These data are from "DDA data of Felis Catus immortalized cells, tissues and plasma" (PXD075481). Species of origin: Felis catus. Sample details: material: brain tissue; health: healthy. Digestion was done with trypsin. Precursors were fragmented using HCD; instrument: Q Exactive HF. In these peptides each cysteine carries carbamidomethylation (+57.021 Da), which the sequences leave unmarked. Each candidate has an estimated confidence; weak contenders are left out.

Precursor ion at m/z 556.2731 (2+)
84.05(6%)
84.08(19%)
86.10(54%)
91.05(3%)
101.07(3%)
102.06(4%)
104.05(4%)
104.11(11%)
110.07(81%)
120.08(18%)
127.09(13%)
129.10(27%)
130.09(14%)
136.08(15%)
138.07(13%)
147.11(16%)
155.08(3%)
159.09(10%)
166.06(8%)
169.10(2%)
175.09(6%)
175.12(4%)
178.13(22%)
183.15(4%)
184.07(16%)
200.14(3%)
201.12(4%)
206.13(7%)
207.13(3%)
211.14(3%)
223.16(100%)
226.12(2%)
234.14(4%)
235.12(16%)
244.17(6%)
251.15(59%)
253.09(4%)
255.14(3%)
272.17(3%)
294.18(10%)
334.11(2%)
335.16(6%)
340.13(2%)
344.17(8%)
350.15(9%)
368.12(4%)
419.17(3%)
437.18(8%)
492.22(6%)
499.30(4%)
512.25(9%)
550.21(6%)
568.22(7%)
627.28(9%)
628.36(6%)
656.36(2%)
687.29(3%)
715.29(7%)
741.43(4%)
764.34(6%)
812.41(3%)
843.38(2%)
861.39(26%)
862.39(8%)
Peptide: HLPHDSMFK
How sure: 99%
Molecular formula: C50H74N14O13S; Theoretical neutral mass: 1110.5280 Da; Share of listed intensity explained: 71%; Backbone bonds with an ion: 7 of 8; Protein match: Citrate synthase (CS, A0ABI7ZYG6); Measured neutral mass: 1110.532 Da; Order taken from the database: H1-L2
Ion assignments: immonium K-NH3 (84.08) | immonium L/I (86.10) | immonium M (104.05) | immonium H (110.07) | immonium F (120.08) | y1-H2O+ (129.10) | y1-NH3+ (130.09) | y1+ (147.11) | int LP-CO (183.15) | int PH-CO (207.13) | int LP (211.14) | a2+ (223.16) | int PH (235.12) | b2+ (251.15) | int HD (253.09) | y2+ (294.18) | int DSM (334.11) | b6-H2O++ (335.16) | int HDS (340.13) | b6++ (344.17) | int PHD (350.15) | int PHDS (437.18) | y4+ (512.25) | int PHDSM (568.22) | y5+ (627.28) | int PHDSMF (715.29) | y6+ (764.34) | y7-H2O+ (843.38) | y7+ (861.39)